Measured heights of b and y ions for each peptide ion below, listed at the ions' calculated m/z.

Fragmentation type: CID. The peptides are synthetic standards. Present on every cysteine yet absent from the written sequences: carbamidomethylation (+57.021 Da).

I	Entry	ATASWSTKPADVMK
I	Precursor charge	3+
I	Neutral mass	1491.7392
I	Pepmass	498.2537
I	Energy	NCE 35
* [660.83, 999] "y_12(2+)"
* [492.25, 390] "y_4"
* [625.32, 130] "y_11(2+)"
* [488.76, 90] "y_9(2+)"
* [173.09, 60] "b_2"
* [711.36, 60] "y_13(2+)"
* [417.21, 30] "b_8(2+)"
* [581.80, 30] "y_10(2+)"
* [331.16, 20] "b_4"
* [377.22, 20] "y_3"
* [445.24, 20] "y_8(2+)"
* [517.24, 20] "b_5"

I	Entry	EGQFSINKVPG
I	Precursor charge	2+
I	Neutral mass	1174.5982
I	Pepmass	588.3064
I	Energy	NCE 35
* [1003.52, 999] "b_9"
* [173.09, 140] "y_2"
* [502.26, 80] "b_9(2+)"
* [550.79, 30] "b_10(2+)"
* [904.45, 30] "b_8"
* [452.73, 10] "b_8(2+)"

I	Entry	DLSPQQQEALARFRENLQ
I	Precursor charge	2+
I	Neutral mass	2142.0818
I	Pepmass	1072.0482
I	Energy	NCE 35
* [1014.53, 999] "y_17(2+)"
* [999.01, 110] "b_17(2+)"
* [914.48, 60] "y_15(2+)"
* [885.45, 50] "b_15(2+)"
* [942.47, 50] "b_16(2+)"
* [957.99, 40] "y_16(2+)"
* [1217.67, 40] "y_10"
* [806.42, 30] "y_6"
* [609.34, 20] "y_10(2+)"
* [820.93, 20] "b_14(2+)"
* [659.35, 10] "y_5"
* [997.46, 10] "b_9"
* [1337.68, 10] "b_12"

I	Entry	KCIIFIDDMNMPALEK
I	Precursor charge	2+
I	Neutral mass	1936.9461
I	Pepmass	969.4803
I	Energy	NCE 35
* [825.42, 999] "y_14(2+)"
* [1163.51, 818] "y_10"
* [933.45, 772] "y_8"
* [1423.66, 636] "y_12"
* [1276.59, 590] "y_11"
* [1381.63, 590] "b_11"
* [557.33, 500] "y_5"
* [905.43, 500] "y_15(2+)"
* [1048.48, 500] "y_9"
* [890.48, 454] "b_7"
* [775.45, 409] "b_6"
* [802.41, 318] "y_7"
* [1005.51, 318] "b_8"
* [896.43, 272] "b_15(2+)"
* [1536.74, 272] "y_13"
* [662.37, 227] "b_5"
* [1136.55, 182] "b_9"
* [1250.59, 182] "b_10"
* [1649.83, 182] "y_14"
* [515.30, 136] "b_4"
* [831.91, 136] "b_14(2+)"
* [1809.86, 136] "y_15"
* [389.24, 91] "y_3"
* [402.22, 91] "b_3"
* [688.37, 91] "y_6"
* [739.85, 91] "b_12(2+)"
* [1549.72, 91] "b_13"
* [1662.81, 91] "b_14"
* [1791.85, 91] "b_15"
* [568.78, 45] "b_9(2+)"
* [638.80, 45] "y_11(2+)"
* [712.33, 45] "y_12(2+)"
* [768.88, 45] "y_13(2+)"
* [1478.68, 45] "b_12"

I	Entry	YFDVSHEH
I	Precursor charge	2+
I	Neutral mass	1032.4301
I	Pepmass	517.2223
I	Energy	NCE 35
* [723.31, 999] "y_6"
* [509.21, 669] "y_4"
* [426.17, 320] "b_3"
* [311.14, 250] "b_2"
* [608.28, 230] "y_5"
* [435.69, 170] "y_7(2+)"
* [362.16, 90] "y_6(2+)"
* [422.18, 70] "y_3"
* [870.37, 70] "y_7"
* [878.37, 70] "b_7"
* [285.12, 40] "y_2"
* [439.69, 30] "b_7(2+)"
* [749.33, 30] "b_6"
* [156.08, 20] "y_1"
* [375.17, 20] "b_6(2+)"
* [612.27, 20] "b_5"